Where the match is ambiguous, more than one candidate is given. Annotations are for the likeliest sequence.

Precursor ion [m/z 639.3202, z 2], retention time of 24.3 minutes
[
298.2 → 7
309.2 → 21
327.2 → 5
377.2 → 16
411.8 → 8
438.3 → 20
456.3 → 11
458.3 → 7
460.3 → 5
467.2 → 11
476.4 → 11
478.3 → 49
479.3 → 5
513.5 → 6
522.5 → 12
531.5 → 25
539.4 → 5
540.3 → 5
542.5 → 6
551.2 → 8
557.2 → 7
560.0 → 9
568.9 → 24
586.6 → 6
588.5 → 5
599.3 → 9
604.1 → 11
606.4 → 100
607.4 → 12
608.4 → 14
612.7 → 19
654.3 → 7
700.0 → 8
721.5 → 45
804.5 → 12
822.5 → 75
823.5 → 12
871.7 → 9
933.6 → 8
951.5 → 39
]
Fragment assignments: y3 +TTR at 377.2, y4 +T at 478.3, y5 +K at 606.4, y6 +D at 721.5, y7 +T at 822.5, y7++ at 411.8, y8 +E at 951.5, y8++ at 476.4, y10++ +GQ at 568.9, b3 +[Formyl]-IGQ at 327.2, b4 +E at 456.3, b5 +T at 557.2, y4-H2O at 460.3, y5-H2O at 588.5, y7-H2O at 804.5, y8-H2O++ at 467.2, y9-H2O++ at 531.5, y10-H2O++ at 560.0, b3-H2O at 309.2, b4-H2O at 438.3, b5-H2O at 539.4, b6-H2O at 654.3, y4 M+1 at 479.3, y5 M+1 at 607.4, y7 M+1 at 823.5
Interpretation: [Formyl]-IGQETDKTTTR (90%)
Modified residues: formylation on the N-terminus | Theoretical neutral mass: 1276.6259 Da | Precursor error: -0.0 ppm | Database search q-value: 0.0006 | Neutral mass: 1276.626 Da | Order not shown by the fragments: G2-Q3, T9-R11

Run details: Species listed for the study: Mus musculus and Rattus norvegicus. The sample: material: brain membrane fraction; treatment: affinity purification with anti-RTN4R; method: Orbitrap Elite, CID top10. Proteins were subjected to digestion with trypsin. Fragment m/z values are accurate only to about 0.5.